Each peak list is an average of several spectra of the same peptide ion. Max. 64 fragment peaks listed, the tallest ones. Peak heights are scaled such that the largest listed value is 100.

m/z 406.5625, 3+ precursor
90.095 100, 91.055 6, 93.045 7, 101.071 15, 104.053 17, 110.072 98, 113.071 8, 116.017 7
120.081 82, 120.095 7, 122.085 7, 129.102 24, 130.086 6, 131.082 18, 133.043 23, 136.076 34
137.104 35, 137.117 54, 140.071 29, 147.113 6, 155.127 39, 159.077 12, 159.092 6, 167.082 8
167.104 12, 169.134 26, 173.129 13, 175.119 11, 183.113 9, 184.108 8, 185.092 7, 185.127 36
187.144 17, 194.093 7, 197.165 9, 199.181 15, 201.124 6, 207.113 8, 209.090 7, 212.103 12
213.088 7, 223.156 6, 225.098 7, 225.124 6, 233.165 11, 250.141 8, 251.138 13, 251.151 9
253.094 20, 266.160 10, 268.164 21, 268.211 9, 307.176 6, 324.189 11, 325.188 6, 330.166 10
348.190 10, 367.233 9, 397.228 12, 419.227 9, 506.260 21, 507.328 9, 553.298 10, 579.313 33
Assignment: QTLIDHLNQK[+8.0142] (prob. 0.90)
Mods: a heavy SILAC label on K10
Backbone bonds with an ion: 3 of 9
Protein match: Translation initiation factor IF-2 (infB, P0A705)
Residues: 43-52
Organism: Escherichia coli
Order taken from the database: Q1-D5, H6-L7, N8-Q9
Matched peaks: y1+ (155.127), y3+ (397.228), y5++ (324.189), y1-H2O+ (137.117), y2-NH3+ (266.160), b2-H2O+ (212.103), b2-NH3+ (213.088), b3-H2O+ (325.188), b5-H2O+ (553.298), a1+ (101.071), imm. H (110.072)

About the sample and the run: The specimen is from Escherichia coli. MS/MS fragmentation: HCD.